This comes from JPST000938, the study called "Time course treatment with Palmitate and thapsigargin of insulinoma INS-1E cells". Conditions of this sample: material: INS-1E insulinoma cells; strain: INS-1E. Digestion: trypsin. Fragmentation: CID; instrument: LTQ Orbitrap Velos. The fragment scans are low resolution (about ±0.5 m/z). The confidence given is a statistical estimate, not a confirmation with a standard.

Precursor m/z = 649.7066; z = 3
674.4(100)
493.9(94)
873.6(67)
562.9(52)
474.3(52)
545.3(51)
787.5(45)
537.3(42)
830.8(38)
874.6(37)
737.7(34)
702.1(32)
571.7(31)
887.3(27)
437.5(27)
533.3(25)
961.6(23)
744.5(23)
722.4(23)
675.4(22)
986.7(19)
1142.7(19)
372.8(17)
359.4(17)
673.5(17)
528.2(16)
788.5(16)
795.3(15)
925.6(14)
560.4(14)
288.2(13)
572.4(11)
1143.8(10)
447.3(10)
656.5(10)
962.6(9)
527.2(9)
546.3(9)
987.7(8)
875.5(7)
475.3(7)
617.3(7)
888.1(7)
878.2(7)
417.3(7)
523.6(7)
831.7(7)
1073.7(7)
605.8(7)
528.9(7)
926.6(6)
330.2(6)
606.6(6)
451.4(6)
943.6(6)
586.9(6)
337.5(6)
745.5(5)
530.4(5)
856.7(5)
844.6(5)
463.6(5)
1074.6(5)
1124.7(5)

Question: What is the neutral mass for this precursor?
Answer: 1946.098 Da. Working: subtract the proton mass 1.00728 from the m/z, then multiply by 3.

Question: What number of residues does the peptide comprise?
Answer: 16 residues long.

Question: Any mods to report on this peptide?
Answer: Yes. On the peptide: an iTRAQ 8-plex tag on the N-terminus.

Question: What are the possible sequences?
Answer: (+304.21)-AALLAELSSLEADALR - high, 99%

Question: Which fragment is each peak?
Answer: y2 (288.2), y3 (359.4), b5²⁺ (372.8), b2 (447.3), y4 (474.3), y4+i (475.3), b7²⁺ (493.9), b8²⁺ (537.3), y5 (545.3), y5+i (546.3), b3 (560.4), y6-H2O or b4-NH3 (656.5), b4 (673.5), y6 (674.4), y6+i (675.4), b11²⁺ (702.1), b12²⁺ (737.7), b5 (744.5), b5+i (745.5), y7 (787.5), y7+i (788.5), b13²⁺ (795.3), b14²⁺ (830.8), b6 (873.6), b15-H2O²⁺ (878.2), b15²⁺ (887.3), y9-H2O (943.6), y9 (961.6), y9+i (962.6), b7 (986.7), b7+i (987.7), b8 (1073.7), b9-H2O (1142.7), b9-H2O+i (1143.8)

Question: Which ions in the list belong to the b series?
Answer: b2, b3, b4, b5, b6, b7, b8, b11, b12, b13, b14 and b15.

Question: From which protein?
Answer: UDP-N-acetylhexosamine pyrophosphorylase-like protein 1 (Uap1l1, B5DEH4, Rattus norvegicus), residues 32 to 47; the same sequence is also encoded elsewhere (other genes: 1).